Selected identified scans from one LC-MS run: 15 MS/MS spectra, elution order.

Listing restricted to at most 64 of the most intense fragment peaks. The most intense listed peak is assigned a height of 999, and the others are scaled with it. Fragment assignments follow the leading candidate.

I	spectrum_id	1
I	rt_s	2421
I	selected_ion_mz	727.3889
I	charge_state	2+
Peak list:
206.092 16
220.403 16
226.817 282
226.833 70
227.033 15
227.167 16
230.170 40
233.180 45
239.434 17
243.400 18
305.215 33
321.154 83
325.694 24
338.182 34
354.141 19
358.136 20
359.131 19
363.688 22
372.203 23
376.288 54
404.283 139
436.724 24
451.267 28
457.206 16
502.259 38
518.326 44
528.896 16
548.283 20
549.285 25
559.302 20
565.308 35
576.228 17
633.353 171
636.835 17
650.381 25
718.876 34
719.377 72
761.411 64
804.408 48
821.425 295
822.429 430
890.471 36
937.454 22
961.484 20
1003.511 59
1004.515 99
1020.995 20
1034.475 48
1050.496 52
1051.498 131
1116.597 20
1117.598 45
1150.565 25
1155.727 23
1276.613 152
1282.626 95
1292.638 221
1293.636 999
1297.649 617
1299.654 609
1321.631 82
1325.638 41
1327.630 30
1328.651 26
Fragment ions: 338.182 = y2 +YR, 451.267 = y3 +I, 565.308 = y4 +N, 821.425 = y6 +QQ, 1050.496 = y8 +ND, 404.283 = b1 +(+304.21)-V, 518.326 = b2 +N, 633.353 = b3 +D, 761.411 = b4 +Q, 1003.511 = b6 +QN, 1116.597 = b7 +I, 321.154 = y2-17, 548.283 = y4-17, 376.288 = a1, 718.876 = parent-17^2, 305.215 = whole tag
Candidate: (+304.21)-VNDQQNIYR (confidence 0.99)
Mods: a TMTpro tag on the N-terminus
Theoretical neutral mass: 1452.7646 Da
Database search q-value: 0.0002
Organism: Bdellovibrio bacteriovorus
Observed mass: 1452.763 Da

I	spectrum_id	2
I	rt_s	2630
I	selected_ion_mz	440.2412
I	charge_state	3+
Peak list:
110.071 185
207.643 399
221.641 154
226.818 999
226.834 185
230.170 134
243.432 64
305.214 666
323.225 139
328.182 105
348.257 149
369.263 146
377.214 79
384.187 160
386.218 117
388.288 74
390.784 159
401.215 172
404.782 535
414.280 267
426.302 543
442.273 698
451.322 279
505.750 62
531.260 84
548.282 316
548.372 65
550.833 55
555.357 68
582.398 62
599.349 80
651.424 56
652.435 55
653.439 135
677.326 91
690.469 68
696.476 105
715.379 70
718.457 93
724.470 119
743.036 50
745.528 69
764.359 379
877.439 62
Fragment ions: 401.215 = y3 +PER, 548.282 = y4 +F, 677.326 = y5 +E, 764.359 = y6 +S, 877.439 = y7 +L, 442.273 = b1 +(+304.21)-H, 221.641 = b1^2, 555.357 = b2 +L, 386.218 = b4^2 +SE, 384.187 = y3-17, 531.260 = y4-17, 377.214 = b4-18^2, 414.280 = a1, 110.071 = imm. H, 305.214 = whole tag
Candidate: (+304.21)-HLSEFPER (confidence 0.99)
Mods: a TMTpro tag on the N-terminus
Theoretical neutral mass: 1317.7002 Da
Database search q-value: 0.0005
Organism: Bdellovibrio bacteriovorus
Observed mass: 1317.702 Da

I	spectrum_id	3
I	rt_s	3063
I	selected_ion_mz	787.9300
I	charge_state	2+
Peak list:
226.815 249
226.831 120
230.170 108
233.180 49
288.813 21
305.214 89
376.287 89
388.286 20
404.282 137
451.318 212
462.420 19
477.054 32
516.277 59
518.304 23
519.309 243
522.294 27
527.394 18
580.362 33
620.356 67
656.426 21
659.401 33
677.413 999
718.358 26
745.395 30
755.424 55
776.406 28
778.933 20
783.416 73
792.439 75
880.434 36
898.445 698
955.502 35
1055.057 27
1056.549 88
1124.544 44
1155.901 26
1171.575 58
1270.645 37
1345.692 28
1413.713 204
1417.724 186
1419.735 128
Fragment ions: 451.318 = y1 +K(+304.21), 580.362 = y2 +E, 677.413 = y3 +P, 792.439 = y4 +D, 955.502 = y5 +Y, 1056.549 = y6 +T, 1171.575 = y7 +D, 404.282 = b1 +(+304.21)-V, 519.309 = b2 +D, 620.356 = b3 +T, 783.416 = b4 +Y, 898.445 = b5 +D, 1124.544 = b7 +PE, 659.401 = y3-18, 880.434 = b5-18, 376.287 = a1, 755.424 = a4, 305.214 = whole tag
Candidate: (+304.21)-VDTYDPEK(+304.21) (confidence 0.99)
Mods: a TMTpro tag on the N-terminus and a TMTpro tag on K8
Theoretical neutral mass: 1573.8485 Da
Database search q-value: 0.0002
Organism: Bdellovibrio bacteriovorus
Observed mass: 1573.845 Da

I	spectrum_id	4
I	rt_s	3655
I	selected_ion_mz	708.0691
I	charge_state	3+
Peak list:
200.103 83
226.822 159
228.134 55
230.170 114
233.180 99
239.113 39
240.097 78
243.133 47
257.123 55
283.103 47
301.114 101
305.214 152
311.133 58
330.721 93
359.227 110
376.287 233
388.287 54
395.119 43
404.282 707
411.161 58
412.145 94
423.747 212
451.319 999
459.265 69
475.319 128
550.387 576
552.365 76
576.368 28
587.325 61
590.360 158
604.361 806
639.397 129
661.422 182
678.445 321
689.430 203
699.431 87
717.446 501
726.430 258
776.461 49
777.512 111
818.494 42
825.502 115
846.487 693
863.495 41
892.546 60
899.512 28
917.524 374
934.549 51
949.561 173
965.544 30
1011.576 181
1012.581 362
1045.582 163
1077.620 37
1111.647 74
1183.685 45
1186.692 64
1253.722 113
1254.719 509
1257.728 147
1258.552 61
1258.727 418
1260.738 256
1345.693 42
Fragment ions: 451.319 = y1 +K(+304.21), 550.387 = y2 +V, 678.445 = y3 +Q, 777.512 = y4 +V, 892.546 = y5 +D, 949.561 = y6 +G, 1077.620 = y7 +Q, 404.282 = b1 +(+304.21)-V, 475.319 = b2 +A, 604.361 = b3 +E, 717.446 = b4 +I, 846.487 = b5 +E, 917.524 = b6 +A, 1045.582 = b7 +Q, 1345.693 = b10 +QGD, 661.422 = y3-17, 699.431 = b4-18, 899.512 = b6-18, 376.287 = a1, 576.368 = a3, 818.494 = a5, 200.103 = internal-AQ, 228.134 = internal-VQ, 243.133 = internal-EI, 257.123 = internal-QQ, 301.114 = internal-QGD, 305.214 = whole tag
Candidate: (+304.21)-VAEIEAQQGDVQVK(+304.21) (confidence 0.99)
Mods: a TMTpro tag on the N-terminus and a TMTpro tag on K14
Theoretical neutral mass: 2121.1927 Da
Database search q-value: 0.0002
Organism: Bdellovibrio bacteriovorus
Observed mass: 2121.185 Da
Looks chimeric with: (+304.21)-VWVSSTK(+304.21), charge 2, m/z 707.93; its peaks: 552.365 = y2, 590.360 = b2, 639.397 = y3, 689.430 = b3, 726.430 = y4, 776.461 = b4, 825.502 = y5, 863.495 = b5, 1011.576 = y6

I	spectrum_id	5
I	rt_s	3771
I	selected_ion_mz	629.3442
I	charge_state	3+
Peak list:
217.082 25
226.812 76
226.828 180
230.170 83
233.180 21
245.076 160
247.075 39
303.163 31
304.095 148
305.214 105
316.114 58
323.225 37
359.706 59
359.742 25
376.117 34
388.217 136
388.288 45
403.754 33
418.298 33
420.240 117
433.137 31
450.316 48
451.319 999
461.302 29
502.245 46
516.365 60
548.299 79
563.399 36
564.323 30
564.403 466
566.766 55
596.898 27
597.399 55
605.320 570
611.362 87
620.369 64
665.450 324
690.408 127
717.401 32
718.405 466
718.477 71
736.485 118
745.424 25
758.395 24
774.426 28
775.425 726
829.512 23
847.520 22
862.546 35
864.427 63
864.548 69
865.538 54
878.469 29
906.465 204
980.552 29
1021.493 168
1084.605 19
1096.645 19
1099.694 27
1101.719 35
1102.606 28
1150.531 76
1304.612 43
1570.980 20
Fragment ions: 451.319 = y1 +K(+304.21), 564.403 = y2 +L, 665.450 = y3 +T, 736.485 = y4 +A, 865.538 = y5 +E, 980.552 = y6 +D, 420.240 = b1 +(+304.21)-D, 548.299 = b2 +Q, 605.320 = b3 +G, 718.405 = b4 +L, 775.425 = b5 +G, 906.465 = b6 +M, 1021.493 = b7 +D, 1150.531 = b8 +E, 718.477 = y4-18, 359.742 = y4-18^2, 847.520 = y5-18, 758.395 = b5-17, 1304.612 = b10-18, 690.408 = a4, 878.469 = a6, 217.082 = internal-DE-28, 245.076 = internal-DE, 247.075 = internal-MD, 304.095 = internal-GMD, 316.114 = internal-DEA, 376.117 = internal-MDE, 433.137 = internal-GMDE, 305.214 = whole tag
Candidate: (+304.21)-DQGLGMDEATLK(+304.21) (confidence 0.99)
Mods: a TMTpro tag on the N-terminus and a TMTpro tag on K12
Theoretical neutral mass: 1885.0112 Da
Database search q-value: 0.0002
Organism: Bdellovibrio bacteriovorus
Observed mass: 1885.011 Da

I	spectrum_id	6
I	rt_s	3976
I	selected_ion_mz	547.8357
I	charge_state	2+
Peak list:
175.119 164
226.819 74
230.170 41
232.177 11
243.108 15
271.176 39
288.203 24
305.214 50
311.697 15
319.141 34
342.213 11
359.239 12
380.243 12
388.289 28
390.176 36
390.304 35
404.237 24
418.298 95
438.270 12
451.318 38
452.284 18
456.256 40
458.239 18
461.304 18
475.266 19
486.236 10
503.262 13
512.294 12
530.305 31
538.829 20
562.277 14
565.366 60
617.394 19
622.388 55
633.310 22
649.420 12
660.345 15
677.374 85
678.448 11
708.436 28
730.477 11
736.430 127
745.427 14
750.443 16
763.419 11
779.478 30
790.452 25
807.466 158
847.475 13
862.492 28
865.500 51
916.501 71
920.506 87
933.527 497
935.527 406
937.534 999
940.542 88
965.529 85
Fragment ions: 175.119 = y1 +R, 288.203 = y2 +I, 359.239 = y3 +A, 530.305 = y5 +GN, 677.374 = y6 +F, 418.298 = b1 +(+304.21)-L, 565.366 = b2 +F, 622.388 = b3 +G, 736.430 = b4 +N, 807.466 = b5 +A, 271.176 = y2-17, 342.213 = y3-17, 456.256 = y4-17, 660.345 = y6-17, 390.304 = a1, 708.436 = a4, 779.478 = a5, 538.829 = parent-18^2, 243.108 = internal-GNA, 319.141 = internal-FGN, 390.176 = internal-FGNA, 305.214 = whole tag
Candidate: (+304.21)-LFGNAIR (confidence 0.99)
Mods: a TMTpro tag on the N-terminus
Theoretical neutral mass: 1093.6569 Da
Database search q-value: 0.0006
Organism: Bdellovibrio bacteriovorus
Observed mass: 1093.657 Da

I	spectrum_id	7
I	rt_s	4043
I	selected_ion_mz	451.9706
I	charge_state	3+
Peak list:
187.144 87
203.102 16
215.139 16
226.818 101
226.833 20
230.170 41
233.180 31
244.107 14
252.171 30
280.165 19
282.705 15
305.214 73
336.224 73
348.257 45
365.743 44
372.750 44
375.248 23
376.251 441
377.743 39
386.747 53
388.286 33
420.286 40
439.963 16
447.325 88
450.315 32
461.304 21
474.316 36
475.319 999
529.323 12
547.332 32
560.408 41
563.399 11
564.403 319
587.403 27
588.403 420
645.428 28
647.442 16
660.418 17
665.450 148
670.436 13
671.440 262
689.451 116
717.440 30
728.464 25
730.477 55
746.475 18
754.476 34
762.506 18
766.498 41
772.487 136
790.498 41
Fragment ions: 564.403 = y2 +LK(+304.21), 282.705 = y2^2, 665.450 = y3 +T, 766.498 = y4 +T, 376.251 = b1 +(+304.21)-A, 475.319 = b2 +V, 588.403 = b3 +L, 689.451 = b4 +T, 790.498 = b5 +T, 647.442 = y3-18, 671.440 = b4-18, 772.487 = b5-18, 348.257 = a1, 447.325 = a2, 560.408 = a3, 762.506 = a5, 187.144 = internal-LT-28, 203.102 = internal-TT, 215.139 = internal-LT, 305.214 = whole tag
Candidate: (+304.21)-AVLTTLK(+304.21) (confidence 0.95)
Mods: a TMTpro tag on the N-terminus and a TMTpro tag on K7
Theoretical neutral mass: 1352.8888 Da
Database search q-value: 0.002
Organism: Bdellovibrio bacteriovorus
Observed mass: 1352.890 Da

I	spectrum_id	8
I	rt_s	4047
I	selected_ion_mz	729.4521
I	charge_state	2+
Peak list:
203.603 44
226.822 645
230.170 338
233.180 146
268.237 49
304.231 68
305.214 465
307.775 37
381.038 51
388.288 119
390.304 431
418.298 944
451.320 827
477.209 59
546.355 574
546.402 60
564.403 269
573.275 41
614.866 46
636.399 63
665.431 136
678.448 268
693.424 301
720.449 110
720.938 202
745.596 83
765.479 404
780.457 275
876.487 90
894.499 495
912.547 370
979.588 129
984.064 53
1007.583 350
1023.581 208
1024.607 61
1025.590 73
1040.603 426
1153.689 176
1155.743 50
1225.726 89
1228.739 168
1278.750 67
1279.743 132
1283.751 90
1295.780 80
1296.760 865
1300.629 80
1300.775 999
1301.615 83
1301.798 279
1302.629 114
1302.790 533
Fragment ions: 451.320 = y1 +K(+304.21), 564.403 = y2 +I, 678.448 = y3 +N, 765.479 = y4 +S, 912.547 = y5 +F, 1040.603 = y6 +Q, 418.298 = b1 +(+304.21)-I, 546.355 = b2 +Q, 693.424 = b3 +F, 780.457 = b4 +S, 894.499 = b5 +N, 1007.583 = b6 +I, 1023.581 = y6-17, 876.487 = b5-18, 390.304 = a1, 665.431 = a3, 979.588 = a6, 720.449 = parent-18^2, 720.938 = parent-17^2, 477.209 = internal-QFSN, 305.214 = whole tag
Candidate: (+304.21)-IQFSNIK(+304.21) (confidence 0.99)
Mods: a TMTpro tag on the N-terminus and a TMTpro tag on K7
Theoretical neutral mass: 1456.8899 Da
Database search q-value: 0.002
Organism: Bdellovibrio bacteriovorus
Observed mass: 1456.890 Da

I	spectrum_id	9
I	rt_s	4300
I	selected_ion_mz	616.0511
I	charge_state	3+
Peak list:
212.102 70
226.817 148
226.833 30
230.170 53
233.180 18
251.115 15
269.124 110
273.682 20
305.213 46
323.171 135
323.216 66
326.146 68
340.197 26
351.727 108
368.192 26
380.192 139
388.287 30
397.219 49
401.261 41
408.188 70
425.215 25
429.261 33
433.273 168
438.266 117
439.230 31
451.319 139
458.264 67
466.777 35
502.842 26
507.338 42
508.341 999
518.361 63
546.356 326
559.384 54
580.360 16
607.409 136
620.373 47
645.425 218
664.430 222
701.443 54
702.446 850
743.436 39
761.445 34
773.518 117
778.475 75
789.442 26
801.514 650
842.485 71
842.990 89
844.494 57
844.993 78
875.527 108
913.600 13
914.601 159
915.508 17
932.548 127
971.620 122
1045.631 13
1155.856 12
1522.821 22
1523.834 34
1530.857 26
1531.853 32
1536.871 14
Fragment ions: 451.319 = y1 +K(+304.21), 508.341 = y2 +G, 607.409 = y3 +V, 664.430 = y4 +G, 778.475 = y5 +N, 875.527 = y6 +P, 438.266 = y6^2, 932.548 = y7 +G, 466.777 = y7^2, 1045.631 = y8 +I, 433.273 = b2 +(+304.21)-GA, 546.356 = b3 +I, 645.425 = b4 +V, 702.446 = b5 +G, 801.514 = b6 +V, 914.601 = b7 +I, 971.620 = b8 +G, 761.445 = y5-17, 458.264 = y7-17^2, 518.361 = a3, 773.518 = a6, 212.102 = internal-PN, 269.124 = internal-GPN, 326.146 = internal-GPNG, 368.192 = internal-PNGV, 425.215 = internal-PNGVG, 305.213 = whole tag
Candidate: (+304.21)-GAIVGVIGPNGVGK(+304.21) (confidence 0.99)
Mods: a TMTpro tag on the N-terminus and a TMTpro tag on K14
Theoretical neutral mass: 1845.1333 Da
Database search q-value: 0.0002
Organism: Bdellovibrio bacteriovorus
Observed mass: 1845.131 Da

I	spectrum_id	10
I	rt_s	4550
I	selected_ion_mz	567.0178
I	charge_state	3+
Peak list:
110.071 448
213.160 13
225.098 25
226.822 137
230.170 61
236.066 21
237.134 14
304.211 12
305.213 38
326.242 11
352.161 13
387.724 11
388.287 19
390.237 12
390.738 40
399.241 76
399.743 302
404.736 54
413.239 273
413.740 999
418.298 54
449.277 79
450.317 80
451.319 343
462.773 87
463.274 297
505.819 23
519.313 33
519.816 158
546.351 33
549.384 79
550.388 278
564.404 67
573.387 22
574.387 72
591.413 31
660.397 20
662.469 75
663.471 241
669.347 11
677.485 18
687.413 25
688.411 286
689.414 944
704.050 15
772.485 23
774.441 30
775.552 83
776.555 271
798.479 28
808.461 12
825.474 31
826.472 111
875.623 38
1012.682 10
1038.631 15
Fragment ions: 451.319 = y1 +K(+304.21), 564.404 = y2 +I, 677.485 = y3 +I, 418.298 = b1 +(+304.21)-L, 546.351 = b2 +Q, 660.397 = b3 +N, 774.441 = b4 +N, 305.213 = whole tag
Candidate: (+304.21)-LQNNFTIIK(+304.21) (confidence 0.90)
Mods: a TMTpro tag on the N-terminus and a TMTpro tag on K9
Theoretical neutral mass: 1698.0325 Da
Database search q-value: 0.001
Organism: Bdellovibrio bacteriovorus
Observed mass: 1698.032 Da
Looks chimeric with: (+304.21)-VGLDHVLLVK(+304.21), charge 3, m/z 567.70; its peaks: 550.388 = y2, 574.387 = b3, 663.471 = y3, 689.414 = b4, 776.555 = y4, 826.472 = b5, 875.623 = y5, 1012.682 = y6, 1038.631 = b7

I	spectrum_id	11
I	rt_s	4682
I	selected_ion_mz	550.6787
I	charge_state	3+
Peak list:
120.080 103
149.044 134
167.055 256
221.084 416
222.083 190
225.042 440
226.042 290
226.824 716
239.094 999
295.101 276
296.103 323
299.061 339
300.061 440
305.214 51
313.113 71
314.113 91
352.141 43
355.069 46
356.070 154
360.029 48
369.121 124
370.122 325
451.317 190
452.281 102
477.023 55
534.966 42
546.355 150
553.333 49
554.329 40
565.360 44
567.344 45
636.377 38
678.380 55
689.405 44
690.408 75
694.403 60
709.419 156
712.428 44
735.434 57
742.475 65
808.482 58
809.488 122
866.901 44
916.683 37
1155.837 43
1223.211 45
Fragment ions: 451.317 = y1 +K(+304.21), 565.360 = y2 +N, 712.428 = y3 +F, 809.488 = y4 +P, 546.355 = b3 +(+304.21)-GAL, 742.475 = b5 +PV, 120.080 = imm. F, 305.214 = whole tag
Candidate: (+304.21)-GALPVVPFNK(+304.21) (confidence 0.90)
Mods: a TMTpro tag on the N-terminus and a TMTpro tag on K10
Theoretical neutral mass: 1649.0162 Da
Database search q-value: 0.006
Organism: Bdellovibrio bacteriovorus
Observed mass: 1649.014 Da

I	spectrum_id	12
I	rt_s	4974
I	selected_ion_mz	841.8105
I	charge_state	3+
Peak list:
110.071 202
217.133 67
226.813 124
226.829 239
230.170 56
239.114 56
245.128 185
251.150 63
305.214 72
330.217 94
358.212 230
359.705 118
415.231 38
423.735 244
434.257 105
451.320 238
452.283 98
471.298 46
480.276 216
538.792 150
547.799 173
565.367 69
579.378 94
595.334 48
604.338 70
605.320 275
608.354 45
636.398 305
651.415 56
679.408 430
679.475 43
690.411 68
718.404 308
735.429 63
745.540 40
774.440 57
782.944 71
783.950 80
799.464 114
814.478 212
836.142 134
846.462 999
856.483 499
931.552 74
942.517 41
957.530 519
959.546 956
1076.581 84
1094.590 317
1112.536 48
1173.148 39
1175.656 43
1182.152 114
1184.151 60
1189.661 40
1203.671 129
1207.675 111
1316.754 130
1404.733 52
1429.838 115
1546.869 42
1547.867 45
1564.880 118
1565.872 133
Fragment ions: 451.320 = y1 +K(+304.21), 579.378 = y2 +Q, 636.398 = y3 +G, 799.464 = y4 +Y, 856.483 = y5 +G, 957.530 = y6 +T, 1094.590 = y7 +H, 547.799 = y7^2, 1207.675 = y8 +I, 604.338 = y8^2, 1564.880 = y11 +PFI, 782.944 = y11^2, 434.257 = b1 +(+304.21)-E, 605.320 = b3 +NG, 718.404 = b4 +L, 846.462 = b5 +Q, 959.546 = b6 +I, 1203.671 = b8 +PF, 1316.754 = b9 +I, 1429.838 = b10 +I, 783.950 = b11^2 +H, 1076.581 = y7-18, 538.792 = y7-18^2, 1189.661 = y8-18, 595.334 = y8-18^2, 1546.869 = y11-18, 942.517 = b6-17, 690.411 = a4, 931.552 = a6, 836.142 = parent-17^3, 217.133 = internal-PF-28, 239.114 = internal-HT, 245.128 = internal-PF, 251.150 = internal-IH, 358.212 = internal-IPF, 452.283 = internal-LQIP, 471.298 = internal-IPFI, 608.354 = internal-PFIIH, 110.071 = imm. H, 305.214 = whole tag, 1547.867 = y11-18 M+1, 1565.872 = y11 M+1
Candidate: (+304.21)-ENGLQIPFIIHTGYGQK(+304.21) (confidence 0.99)
Mods: a TMTpro tag on the N-terminus and a TMTpro tag on K17
Theoretical neutral mass: 2522.4142 Da
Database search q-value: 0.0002
Organism: Bdellovibrio bacteriovorus
Observed mass: 2522.410 Da

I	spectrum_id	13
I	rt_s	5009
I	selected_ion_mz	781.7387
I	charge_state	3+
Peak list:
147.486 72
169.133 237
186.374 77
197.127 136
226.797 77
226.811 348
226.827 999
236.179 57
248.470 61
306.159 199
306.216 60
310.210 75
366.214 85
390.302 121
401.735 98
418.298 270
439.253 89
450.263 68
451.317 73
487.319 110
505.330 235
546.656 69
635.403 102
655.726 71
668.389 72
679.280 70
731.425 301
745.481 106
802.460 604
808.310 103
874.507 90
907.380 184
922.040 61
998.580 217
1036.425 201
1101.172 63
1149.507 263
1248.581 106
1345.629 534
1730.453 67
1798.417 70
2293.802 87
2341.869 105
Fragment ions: 306.159 = y2 +MR, 808.310 = y6, 907.380 = y7 +V, 1036.425 = y8 +E, 1149.507 = y9 +L, 1248.581 = y10 +V, 1345.629 = y11 +P, 418.298 = b1 +(+304.21)-I, 505.330 = b2 +S, 731.425 = b4 +PE, 802.460 = b5 +A, 998.580 = b7 +PV, 487.319 = b2-18, 390.302 = a1, 169.133 = internal-PV-28, 197.127 = internal-PV, 310.210 = internal-PVL, 439.253 = internal-PVLE
Candidate: (+304.21)-ISPEAPVPVLEVEEEDMR (confidence 0.99)
Mods: a TMTpro tag on the N-terminus
Theoretical neutral mass: 2342.2000 Da
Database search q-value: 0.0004
Organism: Bdellovibrio bacteriovorus
Observed mass: 2342.194 Da

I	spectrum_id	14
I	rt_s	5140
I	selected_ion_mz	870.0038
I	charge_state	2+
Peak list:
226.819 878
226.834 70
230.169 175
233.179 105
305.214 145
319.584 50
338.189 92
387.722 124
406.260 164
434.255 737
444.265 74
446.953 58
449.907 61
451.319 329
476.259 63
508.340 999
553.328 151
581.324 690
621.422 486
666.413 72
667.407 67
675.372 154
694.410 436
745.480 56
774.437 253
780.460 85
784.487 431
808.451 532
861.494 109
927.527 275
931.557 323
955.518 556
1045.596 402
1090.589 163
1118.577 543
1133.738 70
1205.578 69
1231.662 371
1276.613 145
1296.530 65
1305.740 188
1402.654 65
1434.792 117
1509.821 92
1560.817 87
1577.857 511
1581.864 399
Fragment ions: 451.319 = y1 +K(+304.21), 508.340 = y2 +G, 621.422 = y3 +I, 784.487 = y4 +Y, 931.557 = y5 +F, 1045.596 = y6 +N, 1305.740 = y8 +FI, 434.255 = b1 +(+304.21)-E, 581.324 = b2 +F, 694.410 = b3 +I, 808.451 = b4 +N, 955.518 = b5 +F, 1118.577 = b6 +Y, 1231.662 = b7 +I, 406.260 = a1, 553.328 = a2, 666.413 = a3, 780.460 = a4, 927.527 = a5, 1090.589 = a6, 861.494 = parent-17^2, 305.214 = whole tag
Candidate: (+304.21)-EFINFYIGK(+304.21) (confidence 0.99)
Mods: a TMTpro tag on the N-terminus and a TMTpro tag on K9
Theoretical neutral mass: 1737.9951 Da
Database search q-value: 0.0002
Organism: Bdellovibrio bacteriovorus
Observed mass: 1737.993 Da

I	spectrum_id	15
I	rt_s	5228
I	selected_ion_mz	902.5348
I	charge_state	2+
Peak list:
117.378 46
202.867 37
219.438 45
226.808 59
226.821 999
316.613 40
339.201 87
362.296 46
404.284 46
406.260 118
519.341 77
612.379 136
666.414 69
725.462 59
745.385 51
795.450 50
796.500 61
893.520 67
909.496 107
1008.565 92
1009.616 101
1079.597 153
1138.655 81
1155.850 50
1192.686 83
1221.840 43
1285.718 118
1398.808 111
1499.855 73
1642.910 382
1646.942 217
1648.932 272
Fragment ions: 612.379 = y5, 725.462 = y6 +L, 796.500 = y7 +A, 1009.616 = y9 +NV, 1138.655 = y10 +E, 1285.718 = y11 +F, 1398.808 = y12 +I, 406.260 = b1 +(+304.21)-T, 519.341 = b2 +I, 666.414 = b3 +F, 795.450 = b4 +E, 909.496 = b5 +N, 1008.565 = b6 +V, 1079.597 = b7 +A, 1192.686 = b8 +L, 893.520 = parent-18^2, 339.201 = internal-PLQ
Candidate: (+304.21)-TIFENVALPLQVR (confidence 0.99)
Mods: a TMTpro tag on the N-terminus
Theoretical neutral mass: 1803.0579 Da
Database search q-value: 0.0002
Organism: Bdellovibrio bacteriovorus
Observed mass: 1803.055 Da

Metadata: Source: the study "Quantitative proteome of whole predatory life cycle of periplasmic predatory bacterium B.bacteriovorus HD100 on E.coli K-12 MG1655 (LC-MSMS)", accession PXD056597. The origin of the sample is Bdellovibrio bacteriovorus HD100. The sample: strain: HD100 and K-12 MG1655; material: cell pellet; genotype: wild type; medium: Ca/HEPES buffer. The digesting enzyme was trypsin. Spectra from Orbitrap Fusion Lumos.